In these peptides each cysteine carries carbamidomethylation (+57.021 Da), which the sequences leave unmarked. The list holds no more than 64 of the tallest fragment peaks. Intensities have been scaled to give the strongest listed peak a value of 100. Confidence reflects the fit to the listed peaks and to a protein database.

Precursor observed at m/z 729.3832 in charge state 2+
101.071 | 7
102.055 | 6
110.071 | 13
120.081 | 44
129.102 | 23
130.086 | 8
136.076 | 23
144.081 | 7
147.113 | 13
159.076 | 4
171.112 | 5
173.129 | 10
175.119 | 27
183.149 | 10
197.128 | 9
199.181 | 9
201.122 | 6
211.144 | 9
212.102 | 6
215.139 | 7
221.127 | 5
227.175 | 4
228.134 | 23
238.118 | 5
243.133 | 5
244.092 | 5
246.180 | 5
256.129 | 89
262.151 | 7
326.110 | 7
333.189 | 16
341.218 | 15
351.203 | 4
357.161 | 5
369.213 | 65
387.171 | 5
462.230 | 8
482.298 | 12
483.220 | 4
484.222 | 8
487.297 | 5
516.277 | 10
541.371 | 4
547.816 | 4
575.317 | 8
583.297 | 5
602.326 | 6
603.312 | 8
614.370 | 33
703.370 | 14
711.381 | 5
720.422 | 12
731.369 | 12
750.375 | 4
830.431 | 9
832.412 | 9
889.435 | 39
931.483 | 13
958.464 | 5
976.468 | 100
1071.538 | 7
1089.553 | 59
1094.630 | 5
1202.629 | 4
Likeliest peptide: [Formyl]-NLLLSGEQLEASR, probability 80%
Measured neutral mass: 1456.752 Da
Fragment annotation: 175.119 is y(1), 262.151 is y(2), 333.189 is y(3), 462.230 is y(4), 575.317 is y(5), 703.370 is y(6), 832.412 is y(7), 889.435 is y(8), 976.468 is y(9), 1089.553 is y(10), 1202.629 is y(11), 256.129 is b(2), 369.213 is b(3), 482.298 is b(4), 958.464 is y(9)-H2O, 1071.538 is y(10)-H2O, 238.118 is b(2)-H2O, 351.203 is b(3)-H2O, 228.134 is a(2), 341.218 is a(3), 159.076 is internal AS, 173.129 is internal LS-CO, 199.181 is internal LL-CO, 201.122 is internal LS, 215.139 is internal LE-CO, 227.175 is internal LL, 243.133 is internal LE, 101.071 is imm Q, 102.055 is imm E

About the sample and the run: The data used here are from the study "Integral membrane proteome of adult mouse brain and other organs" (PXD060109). organism=Mus musculus. Sample details: genotype: wild type; material: forebrain; extract: integral membrane fraction (carbonate-extracted); time: adult. Digestion protease: trypsin.